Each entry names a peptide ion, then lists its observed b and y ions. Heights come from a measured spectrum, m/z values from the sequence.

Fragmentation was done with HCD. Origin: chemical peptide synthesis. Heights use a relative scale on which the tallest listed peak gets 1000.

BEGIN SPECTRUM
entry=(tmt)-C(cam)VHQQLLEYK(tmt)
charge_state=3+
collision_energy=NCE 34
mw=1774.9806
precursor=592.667
Peak m/z & I(rel) & ion \\
313.668 & 136 & b3^2 \\
376.276 & 273 & y1 \\
377.697 & 500 & b4^2 \\
390.201 & 45 & b1 \\
441.726 & 1000 & b5^2 \\
489.269 & 136 & b2 \\
498.268 & 409 & b6^2 \\
539.339 & 455 & y2 \\
554.810 & 91 & b7^2 \\
619.332 & 91 & b8^2 \\
626.328 & 318 & b3 \\
668.382 & 455 & y3 \\
754.387 & 91 & b4 \\
781.466 & 409 & y4 \\
894.550 & 136 & y5 \\
END SPECTRUM

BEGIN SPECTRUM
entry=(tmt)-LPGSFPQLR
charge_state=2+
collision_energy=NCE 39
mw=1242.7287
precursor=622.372
Peak m/z & I(rel) & ion \\
175.119 & 380 & y1 \\
288.203 & 50 & y2 \\
343.254 & 1000 & b1 \\
440.307 & 10 & b2 \\
451.248 & 30 & y8^2 \\
513.314 & 130 & y4 \\
584.361 & 140 & b4 \\
660.383 & 30 & y5 \\
731.429 & 170 & b5 \\
747.415 & 30 & y6 \\
804.436 & 60 & y7 \\
901.489 & 730 & y8 \\
956.540 & 30 & b7 \\
1069.624 & 20 & b8 \\
END SPECTRUM

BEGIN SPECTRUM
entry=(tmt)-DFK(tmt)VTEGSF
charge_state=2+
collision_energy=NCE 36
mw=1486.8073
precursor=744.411
Peak m/z & I(rel) & ion \\
166.086 & 120 & y1 \\
253.118 & 70 & y2 \\
310.140 & 20 & y3 \\
345.197 & 550 & b1 \\
474.800 & 400 & b4^2 \\
492.266 & 180 & b2 \\
525.323 & 480 & b5^2 \\
589.845 & 1000 & b6^2 \\
618.355 & 620 & b7^2 \\
661.871 & 480 & b8^2 \\
849.523 & 190 & b3 \\
948.592 & 100 & b4 \\
996.556 & 230 & y7 \\
1049.640 & 60 & b5 \\
1143.625 & 370 & y8 \\
1178.682 & 40 & b6 \\
1235.704 & 40 & b7 \\
END SPECTRUM

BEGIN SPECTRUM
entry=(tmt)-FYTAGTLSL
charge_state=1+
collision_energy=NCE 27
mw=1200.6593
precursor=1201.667
Peak m/z & I(rel) & ion \\
377.239 & 300 & b1 \\
540.302 & 490 & b2 \\
561.324 & 20 & y6 \\
641.350 & 610 & b3 \\
662.372 & 20 & y7 \\
712.387 & 640 & b4 \\
769.408 & 380 & b5 \\
825.435 & 70 & y8 \\
870.456 & 930 & b6 \\
983.540 & 1000 & b7 \\
1070.572 & 680 & b8 \\
END SPECTRUM

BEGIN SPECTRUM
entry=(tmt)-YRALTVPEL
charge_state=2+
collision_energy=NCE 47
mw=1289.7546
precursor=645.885
Peak m/z & I(rel) & ion \\
132.102 & 522 & y1 \\
261.145 & 261 & y2 \\
358.197 & 869 & y3 \\
367.232 & 565 & b4^2 \\
393.234 & 1000 & b1 \\
417.755 & 1000 & b5^2 \\
467.290 & 130 & b6^2 \\
515.816 & 43 & b7^2 \\
549.335 & 956 & b2 \\
580.337 & 43 & b8^2 \\
620.372 & 391 & b3 \\
733.456 & 522 & b4 \\
834.503 & 913 & b5 \\
898.536 & 87 & y8 \\
933.572 & 87 & b6 \\
END SPECTRUM

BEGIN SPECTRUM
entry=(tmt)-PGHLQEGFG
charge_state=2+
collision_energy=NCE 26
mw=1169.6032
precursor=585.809
Peak m/z & I(rel) & ion \\
223.108 & 70 & y2 \\
280.129 & 20 & y3 \\
317.697 & 40 & b4^2 \\
381.727 & 370 & b5^2 \\
384.244 & 30 & b2 \\
409.172 & 60 & y4 \\
446.248 & 530 & b6^2 \\
474.759 & 1000 & b7^2 \\
521.303 & 230 & b3 \\
537.230 & 50 & y5 \\
548.293 & 310 & b8^2 \\
634.387 & 300 & b4 \\
650.314 & 20 & y6 \\
762.446 & 250 & b5 \\
891.489 & 60 & b6 \\
948.510 & 90 & b7 \\
END SPECTRUM

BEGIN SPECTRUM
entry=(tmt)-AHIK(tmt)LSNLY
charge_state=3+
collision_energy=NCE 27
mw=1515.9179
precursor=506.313
Peak m/z & I(rel) & ion \\
182.081 & 140 & y1 \\
219.637 & 30 & b2^2 \\
276.179 & 20 & b3^2 \\
295.165 & 110 & y2 \\
438.266 & 120 & b2 \\
454.808 & 230 & b4^2 \\
511.350 & 190 & b5^2 \\
554.866 & 170 & b6^2 \\
611.887 & 1000 & b7^2 \\
668.429 & 280 & b8^2 \\
966.582 & 50 & y6 \\
END SPECTRUM

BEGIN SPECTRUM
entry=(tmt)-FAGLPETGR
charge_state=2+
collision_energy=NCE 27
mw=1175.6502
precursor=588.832
Peak m/z & I(rel) & ion \\
175.119 & 330 & y1 \\
232.140 & 50 & y2 \\
333.188 & 1000 & y3 \\
377.239 & 430 & b1 \\
448.276 & 210 & b2 \\
505.297 & 190 & b3 \\
559.283 & 250 & y5 \\
618.381 & 840 & b4 \\
672.367 & 30 & y6 \\
729.389 & 180 & y7 \\
800.426 & 300 & y8 \\
844.477 & 470 & b6 \\
1002.546 & 80 & b8 \\
END SPECTRUM

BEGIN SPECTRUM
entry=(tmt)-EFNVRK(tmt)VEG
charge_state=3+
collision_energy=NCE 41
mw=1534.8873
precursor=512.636
Peak m/z & I(rel) & ion \\
205.082 & 20 & y2 \\
304.150 & 20 & y3 \\
359.213 & 590 & b1 \\
409.258 & 40 & y5^2 \\
438.250 & 170 & b5^2 \\
458.793 & 80 & y6^2 \\
506.281 & 580 & b2 \\
515.814 & 80 & y7^2 \\
589.348 & 440 & y8^2 \\
620.324 & 1000 & b3 \\
661.408 & 370 & y4 \\
719.393 & 320 & b4 \\
817.509 & 20 & y5 \\
875.494 & 230 & b5 \\
1030.621 & 30 & y7 \\
1177.689 & 30 & y8 \\
END SPECTRUM

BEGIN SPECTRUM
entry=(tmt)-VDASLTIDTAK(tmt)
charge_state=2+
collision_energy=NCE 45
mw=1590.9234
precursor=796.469
Peak m/z & I(rel) & ion \\
329.239 & 300 & b1 \\
376.276 & 510 & y1 \\
444.266 & 1000 & b2 \\
447.313 & 170 & y2 \\
515.303 & 300 & b3 \\
548.361 & 290 & y3 \\
602.335 & 530 & b4 \\
663.387 & 130 & y4 \\
715.419 & 180 & b5 \\
776.472 & 70 & y5 \\
816.466 & 140 & b6 \\
877.519 & 40 & y6 \\
990.603 & 20 & y7 \\
1044.578 & 120 & b8 \\
END SPECTRUM

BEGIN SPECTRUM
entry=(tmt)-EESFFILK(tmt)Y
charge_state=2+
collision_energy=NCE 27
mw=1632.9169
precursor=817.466
Peak m/z & I(rel) & ion \\
359.213 & 140 & b1 \\
488.255 & 160 & b2 \\
539.339 & 190 & y2 \\
575.287 & 100 & b3 \\
652.423 & 240 & y3 \\
722.356 & 150 & b4 \\
726.929 & 1000 & b8^2 \\
765.507 & 120 & y4 \\
869.424 & 230 & b5 \\
912.576 & 190 & y5 \\
982.508 & 260 & b6 \\
1059.644 & 100 & y6 \\
1095.592 & 170 & b7 \\
1146.676 & 240 & y7 \\
1275.719 & 140 & y8 \\
END SPECTRUM

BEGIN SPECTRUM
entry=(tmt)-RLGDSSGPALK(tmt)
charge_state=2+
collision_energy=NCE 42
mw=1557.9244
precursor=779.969
Peak m/z & I(rel) & ion \\
376.276 & 550 & y1 \\
386.271 & 310 & b1 \\
489.360 & 170 & y2 \\
499.355 & 30 & b2 \\
556.377 & 70 & b3 \\
657.450 & 150 & y4 \\
671.404 & 1000 & b4 \\
714.471 & 100 & y5 \\
758.436 & 40 & b5 \\
801.503 & 70 & y6 \\
888.535 & 290 & y7 \\
902.489 & 50 & b7 \\
1060.584 & 30 & y9 \\
1070.579 & 70 & b9 \\
1173.668 & 60 & y10 \\
1183.663 & 60 & b10 \\
END SPECTRUM

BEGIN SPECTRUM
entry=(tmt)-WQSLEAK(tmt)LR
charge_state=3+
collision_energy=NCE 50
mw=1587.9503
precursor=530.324
Peak m/z & I(rel) & ion \\
175.119 & 1000 & y1 \\
288.203 & 110 & y2 \\
358.753 & 80 & y4^2 \\
416.250 & 580 & b1 \\
523.332 & 20 & y7^2 \\
544.308 & 620 & b2 \\
587.361 & 30 & y8^2 \\
631.340 & 480 & b3 \\
645.461 & 20 & y3 \\
716.498 & 70 & y4 \\
744.424 & 160 & b4 \\
873.467 & 190 & b5 \\
944.504 & 60 & b6 \\
958.625 & 60 & y6 \\
1045.657 & 130 & y7 \\
1173.715 & 60 & y8 \\
END SPECTRUM